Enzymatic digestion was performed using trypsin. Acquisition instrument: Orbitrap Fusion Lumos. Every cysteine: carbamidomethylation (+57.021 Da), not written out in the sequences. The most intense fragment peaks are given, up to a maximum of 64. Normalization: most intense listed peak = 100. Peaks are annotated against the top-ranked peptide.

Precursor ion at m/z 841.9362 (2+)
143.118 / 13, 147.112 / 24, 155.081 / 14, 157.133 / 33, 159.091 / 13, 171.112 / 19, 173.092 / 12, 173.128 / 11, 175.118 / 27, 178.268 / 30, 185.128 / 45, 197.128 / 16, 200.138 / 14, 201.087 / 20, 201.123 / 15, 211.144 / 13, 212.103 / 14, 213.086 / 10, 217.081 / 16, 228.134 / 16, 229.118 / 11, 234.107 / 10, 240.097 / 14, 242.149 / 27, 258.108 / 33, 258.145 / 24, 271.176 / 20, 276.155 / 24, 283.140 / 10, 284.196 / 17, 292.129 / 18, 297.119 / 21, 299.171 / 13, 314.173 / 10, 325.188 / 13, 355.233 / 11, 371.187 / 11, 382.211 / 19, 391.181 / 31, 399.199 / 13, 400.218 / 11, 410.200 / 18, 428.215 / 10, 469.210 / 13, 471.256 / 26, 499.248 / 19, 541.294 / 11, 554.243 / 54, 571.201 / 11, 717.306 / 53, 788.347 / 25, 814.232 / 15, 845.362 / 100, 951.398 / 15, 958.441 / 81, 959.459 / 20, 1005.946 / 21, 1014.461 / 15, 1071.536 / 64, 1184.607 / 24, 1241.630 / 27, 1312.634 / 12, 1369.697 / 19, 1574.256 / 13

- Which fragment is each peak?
  y1 at 147.11; y2 at 276.16; y3 at 391.18; y4 at 554.24; y5 at 717.31; y6 at 788.35; y7 at 845.36; y8 at 958.44; y9 at 1071.54; y10 at 1184.61; y11 at 1241.63; y13 at 1369.70; b2 at 185.13; b3 at 314.17; b4 at 371.19; b6 at 499.25; y2-H2O at 258.15; a2 at 157.13; a6 at 471.26; int(GL-CO) at 143.12; int(GL) at 171.11; int(AE-CO) at 173.09; int(AE) at 201.09; int(AEG-H2O) at 240.10; int(AGL) at 242.15; int(AEG) at 258.11; int(GLI) at 284.20; int(GAY) at 292.13; int(GAGL) at 299.17; int(AGLI) at 355.23; int(YYDE) at 571.20

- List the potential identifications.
  IAEGAGLILGAYYDEK
Confidence: 99%

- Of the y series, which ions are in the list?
  y1, y2, y3, y4, y5, y6, y7, y8, y9, y10, y11 and y13.